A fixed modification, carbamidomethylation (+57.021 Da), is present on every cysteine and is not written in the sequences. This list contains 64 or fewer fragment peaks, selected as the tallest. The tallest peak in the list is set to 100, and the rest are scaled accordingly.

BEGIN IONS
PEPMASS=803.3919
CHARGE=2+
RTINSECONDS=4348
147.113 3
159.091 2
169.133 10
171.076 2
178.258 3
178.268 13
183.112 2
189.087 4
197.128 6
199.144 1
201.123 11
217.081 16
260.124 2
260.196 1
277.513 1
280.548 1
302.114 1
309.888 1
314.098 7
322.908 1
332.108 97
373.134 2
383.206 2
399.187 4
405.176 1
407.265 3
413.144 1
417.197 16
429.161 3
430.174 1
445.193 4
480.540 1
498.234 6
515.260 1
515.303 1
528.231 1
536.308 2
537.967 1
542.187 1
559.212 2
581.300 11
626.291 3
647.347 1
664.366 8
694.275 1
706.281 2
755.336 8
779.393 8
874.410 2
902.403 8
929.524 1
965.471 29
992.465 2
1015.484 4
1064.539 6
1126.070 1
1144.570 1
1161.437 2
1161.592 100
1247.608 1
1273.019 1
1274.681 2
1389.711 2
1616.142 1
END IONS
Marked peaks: 147.113 is y1 | 260.196 is y2 | 407.265 is y3 | 536.308 is y4 | 664.366 is y5 | 779.393 is y6 | 965.471 is y7 | 1064.539 is y8 | 1161.592 is y9 | 581.300 is y9(2+) | 1274.681 is y10 | 1389.711 is y11 | 217.081 is b2 | 332.108 is b3 | 445.193 is b4 | 1144.570 is y9-NH3 | 314.098 is b3-H2O | 189.087 is a2 | 417.197 is a4 | 169.133 is internal-PV-CO | 197.128 is internal-PV | 302.114 is internal-WD | 373.134 is internal-DQE | 383.206 is internal-PVW | 405.176 is internal-QEF | 430.174 is internal-WDQ | 498.234 is internal-PVWD | 559.212 is internal-WDQE | 626.291 is internal-PVWDQ | 755.336 is internal-PVWDQE | 159.091 is immonium W
Possible sequences:
  TDDIPVWDQEFLK, high, 99%
Mods: none | Chemical formula: C74H108N16O24 | Theoretical neutral mass: 1604.7722 Da | Mass error: -1.9 ppm | Backbone bonds with an ion: 11 of 12 | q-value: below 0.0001 | Source protein: S-phase kinase-associated protein 1 (SKP1, A0A096MSB4) | Position in protein: 82-94 | Stretches of unproven order: T1-D2

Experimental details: Conditions of this sample: organism: Papio (baboon). The proteins were cleaved with trypsin. Instrument = Orbitrap Fusion Lumos; fragmentation = HCD.